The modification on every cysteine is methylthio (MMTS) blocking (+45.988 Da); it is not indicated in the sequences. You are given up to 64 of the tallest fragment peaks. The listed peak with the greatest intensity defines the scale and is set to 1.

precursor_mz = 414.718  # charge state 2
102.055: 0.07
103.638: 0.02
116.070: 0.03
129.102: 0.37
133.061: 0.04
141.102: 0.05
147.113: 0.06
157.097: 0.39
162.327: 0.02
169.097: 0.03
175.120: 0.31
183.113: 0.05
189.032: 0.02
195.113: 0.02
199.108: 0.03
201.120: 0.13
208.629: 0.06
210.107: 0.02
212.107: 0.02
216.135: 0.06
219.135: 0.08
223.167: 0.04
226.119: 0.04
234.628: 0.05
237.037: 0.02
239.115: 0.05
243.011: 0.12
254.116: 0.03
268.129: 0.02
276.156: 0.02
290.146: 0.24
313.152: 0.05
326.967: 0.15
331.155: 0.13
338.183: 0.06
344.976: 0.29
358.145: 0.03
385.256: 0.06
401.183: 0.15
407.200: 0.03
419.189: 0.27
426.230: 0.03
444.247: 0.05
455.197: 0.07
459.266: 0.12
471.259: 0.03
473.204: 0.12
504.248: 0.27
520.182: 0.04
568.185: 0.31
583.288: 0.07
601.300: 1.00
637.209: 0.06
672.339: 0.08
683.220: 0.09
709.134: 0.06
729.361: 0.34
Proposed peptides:
* VGAPPMEK [99%]
Modifications: none
Theoretical neutral mass: 827.4211 Da
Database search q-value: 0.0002
Observed mass: 827.421 Da
Order not shown by the fragments: none
Interpreted peaks:
ion	m/z
imm E	102.055
a2	129.102
internal AP-28	141.102
y1	147.113
b2	157.097
internal AP	169.097
internal PP	195.113
internal GAP	226.119
y2	276.156
internal PME	358.145
y3	407.200
internal PPME	455.197
y4	504.248
y5-18	583.288
y5	601.300
y6	672.339
y7	729.361

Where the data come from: Sample origin: Acipenser baerii. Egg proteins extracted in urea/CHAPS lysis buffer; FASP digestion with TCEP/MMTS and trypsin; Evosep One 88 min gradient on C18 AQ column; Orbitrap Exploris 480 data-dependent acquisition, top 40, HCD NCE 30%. Proteins were cut into peptides with trypsin. Spectrometer: Orbitrap Exploris 480.